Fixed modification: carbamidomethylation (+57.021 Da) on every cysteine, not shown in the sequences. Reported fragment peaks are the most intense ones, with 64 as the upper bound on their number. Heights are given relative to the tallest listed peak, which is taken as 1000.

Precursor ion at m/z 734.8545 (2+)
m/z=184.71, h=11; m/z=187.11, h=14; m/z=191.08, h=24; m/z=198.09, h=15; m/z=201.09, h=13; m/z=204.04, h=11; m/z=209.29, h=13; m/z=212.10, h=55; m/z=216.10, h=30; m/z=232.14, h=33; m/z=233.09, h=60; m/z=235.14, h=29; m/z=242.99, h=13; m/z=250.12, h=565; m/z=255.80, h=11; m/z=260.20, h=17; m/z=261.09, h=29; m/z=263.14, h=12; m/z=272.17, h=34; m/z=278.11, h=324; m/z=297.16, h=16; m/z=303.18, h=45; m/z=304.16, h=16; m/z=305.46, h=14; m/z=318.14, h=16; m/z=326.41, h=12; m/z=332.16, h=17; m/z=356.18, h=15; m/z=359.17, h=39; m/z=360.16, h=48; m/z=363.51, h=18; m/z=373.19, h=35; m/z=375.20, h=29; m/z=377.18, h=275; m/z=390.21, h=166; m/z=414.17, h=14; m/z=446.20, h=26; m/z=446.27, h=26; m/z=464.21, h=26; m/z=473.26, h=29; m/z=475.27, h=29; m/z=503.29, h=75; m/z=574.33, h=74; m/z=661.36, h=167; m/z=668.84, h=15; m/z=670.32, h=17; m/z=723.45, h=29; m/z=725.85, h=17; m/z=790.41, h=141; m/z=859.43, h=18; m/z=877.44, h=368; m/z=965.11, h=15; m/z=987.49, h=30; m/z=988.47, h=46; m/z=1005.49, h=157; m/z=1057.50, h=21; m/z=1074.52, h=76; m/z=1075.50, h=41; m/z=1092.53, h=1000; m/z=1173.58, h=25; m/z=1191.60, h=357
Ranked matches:
#1 NYVSQSESAISAGR - high, 99%
Modifications: none
Elemental formula: C60H97N19O24
Calculated monoisotopic mass: 1467.6954 Da
Mass error: -0.6 ppm
Share of listed intensity explained: 87%
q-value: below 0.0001
Protein match: DUF1776-domain-containing protein (CTHT_0059220, G0SD76)
Observed mass: 1467.694 Da
Labelled peaks: 187.11 [internal VS] | 198.09 [internal SQ-H2O] | 216.10 [internal SQ] | 232.14 [y2] | 235.14 [internal YV-CO] | 250.12 [a2] | 261.09 [b2-NH3] | 263.14 [internal YV] | 278.11 [b2] | 303.18 [y3] | 359.17 [b3-H2O] | 360.16 [b3-NH3] | 377.18 [b3] | 390.21 [y4] | 446.20 [b4-H2O] | 464.21 [b4] | 503.29 [y5] | 574.33 [y6] | 661.36 [y7] | 725.85 [p-H2O++] | 790.41 [y8] | 859.43 [y9-H2O] | 877.44 [y9] | 987.49 [y10-H2O] | 988.47 [y10-NH3] | 1005.49 [y10] | 1074.52 [y11-H2O] | 1075.50 [y11-NH3] | 1092.53 [y11] | 1173.58 [y12-H2O] | 1191.60 [y12]

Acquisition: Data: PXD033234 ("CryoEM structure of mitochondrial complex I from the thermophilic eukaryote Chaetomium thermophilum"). Sample: Thermochaetoides thermophila. Sample conditions: material: purified mitochondrial complex I. The peptides result from digestion with trypsin. The peptide ions were fragmented by HCD; the mass spectrometer was Orbitrap Fusion Lumos.